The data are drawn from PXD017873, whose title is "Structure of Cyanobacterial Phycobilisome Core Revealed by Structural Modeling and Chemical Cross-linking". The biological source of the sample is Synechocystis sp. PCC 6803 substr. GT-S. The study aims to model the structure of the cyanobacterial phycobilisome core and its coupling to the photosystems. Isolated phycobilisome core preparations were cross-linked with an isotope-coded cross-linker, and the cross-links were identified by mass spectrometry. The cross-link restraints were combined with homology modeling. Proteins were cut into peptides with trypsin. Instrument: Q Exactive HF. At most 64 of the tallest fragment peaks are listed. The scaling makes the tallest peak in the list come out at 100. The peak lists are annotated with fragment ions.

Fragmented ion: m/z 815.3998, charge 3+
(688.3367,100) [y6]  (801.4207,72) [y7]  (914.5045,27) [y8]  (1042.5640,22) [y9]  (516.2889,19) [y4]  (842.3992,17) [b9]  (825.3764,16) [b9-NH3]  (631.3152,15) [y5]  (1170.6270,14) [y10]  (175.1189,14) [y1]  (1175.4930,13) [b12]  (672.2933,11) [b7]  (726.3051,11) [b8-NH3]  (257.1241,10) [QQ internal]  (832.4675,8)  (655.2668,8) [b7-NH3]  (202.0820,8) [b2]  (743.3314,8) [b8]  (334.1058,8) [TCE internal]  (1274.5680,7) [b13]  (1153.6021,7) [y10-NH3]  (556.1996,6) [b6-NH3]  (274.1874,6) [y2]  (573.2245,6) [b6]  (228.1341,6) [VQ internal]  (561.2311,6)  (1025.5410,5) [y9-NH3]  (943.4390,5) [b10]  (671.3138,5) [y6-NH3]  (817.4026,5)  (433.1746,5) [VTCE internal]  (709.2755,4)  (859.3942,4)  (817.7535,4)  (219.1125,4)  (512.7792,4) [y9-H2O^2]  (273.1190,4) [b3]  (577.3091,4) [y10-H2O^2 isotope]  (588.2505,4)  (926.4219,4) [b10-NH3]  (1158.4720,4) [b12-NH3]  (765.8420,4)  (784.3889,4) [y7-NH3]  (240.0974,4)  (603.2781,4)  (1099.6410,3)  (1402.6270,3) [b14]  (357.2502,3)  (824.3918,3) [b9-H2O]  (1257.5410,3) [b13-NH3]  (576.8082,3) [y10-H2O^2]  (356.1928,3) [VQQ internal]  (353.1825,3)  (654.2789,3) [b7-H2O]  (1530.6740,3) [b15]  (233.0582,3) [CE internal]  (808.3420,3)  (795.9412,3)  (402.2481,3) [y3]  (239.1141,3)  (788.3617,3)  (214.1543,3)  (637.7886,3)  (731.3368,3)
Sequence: NSAGNEVAVTCEVQQLLGDNQVR
Estimated confidence: firm, 99%
Modifications: none | Explained intensity: 86% | Cleavages seen: 18 of 22 | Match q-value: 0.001 | Organism: Synechocystis sp. | Neutral mass: 2443.178 Da | Order not shown by the fragments: N1-S2, G4-E6, C11-E12